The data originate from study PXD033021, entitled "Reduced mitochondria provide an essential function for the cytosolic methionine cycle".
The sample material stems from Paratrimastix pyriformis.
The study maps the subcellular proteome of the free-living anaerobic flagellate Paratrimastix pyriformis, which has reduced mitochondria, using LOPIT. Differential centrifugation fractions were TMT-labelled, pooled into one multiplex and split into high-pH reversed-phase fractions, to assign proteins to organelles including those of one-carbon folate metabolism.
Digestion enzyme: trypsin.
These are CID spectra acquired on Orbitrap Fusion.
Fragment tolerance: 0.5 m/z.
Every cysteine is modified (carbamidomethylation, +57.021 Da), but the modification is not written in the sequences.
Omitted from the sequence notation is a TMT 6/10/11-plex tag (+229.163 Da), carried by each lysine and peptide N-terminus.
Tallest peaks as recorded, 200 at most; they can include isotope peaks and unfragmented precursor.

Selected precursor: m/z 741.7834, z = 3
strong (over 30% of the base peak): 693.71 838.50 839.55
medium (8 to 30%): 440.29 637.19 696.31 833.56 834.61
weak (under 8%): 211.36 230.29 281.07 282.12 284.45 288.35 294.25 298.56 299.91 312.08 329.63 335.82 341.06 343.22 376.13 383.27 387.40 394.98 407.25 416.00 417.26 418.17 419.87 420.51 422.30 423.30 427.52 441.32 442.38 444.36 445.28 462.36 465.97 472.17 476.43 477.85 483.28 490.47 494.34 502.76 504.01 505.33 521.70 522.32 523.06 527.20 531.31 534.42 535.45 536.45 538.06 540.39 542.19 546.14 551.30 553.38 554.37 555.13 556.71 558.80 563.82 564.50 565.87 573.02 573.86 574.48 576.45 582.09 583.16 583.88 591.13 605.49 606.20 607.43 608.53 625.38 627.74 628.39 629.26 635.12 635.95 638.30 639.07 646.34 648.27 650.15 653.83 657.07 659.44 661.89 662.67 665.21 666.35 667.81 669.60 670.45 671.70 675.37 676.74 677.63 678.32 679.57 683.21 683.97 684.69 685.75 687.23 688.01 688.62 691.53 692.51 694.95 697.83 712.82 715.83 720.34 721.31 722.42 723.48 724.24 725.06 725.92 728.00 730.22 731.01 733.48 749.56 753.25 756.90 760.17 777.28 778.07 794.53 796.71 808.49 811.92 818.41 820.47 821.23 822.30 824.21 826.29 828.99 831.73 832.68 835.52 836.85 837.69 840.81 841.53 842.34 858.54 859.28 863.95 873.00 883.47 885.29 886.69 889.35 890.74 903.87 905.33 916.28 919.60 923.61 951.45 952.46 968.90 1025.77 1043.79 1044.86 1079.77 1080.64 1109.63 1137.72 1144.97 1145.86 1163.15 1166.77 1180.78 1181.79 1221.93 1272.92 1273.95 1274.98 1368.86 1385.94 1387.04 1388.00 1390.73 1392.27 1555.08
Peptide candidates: {"YTLLLPLTQLPAPEGVLR": "99%"}
Modifications: only the fixed ones
Chemical formula: C102[13C]4H176N23[15N]O27
Bonds covered: 6 of 17
Residues whose order the peaks leave open: Y1-L4, P6-L7, T8-Q9, P11-A12, P13-R18
Fragment assignments: 419.87 y(8)²⁺; 522.32 b(7)²⁺; 637.19 b(9)²⁺; 670.45 y(6); 693.71 b(10)²⁺; 696.31 y(13)²⁺; 720.34 b(4); 721.31 b(4)+i; 833.56 b(5); 834.61 b(5)+i; 838.50 y(8); 839.55 y(8)+i; 951.45 y(9); 1043.79 b(7); 1044.86 b(7)+i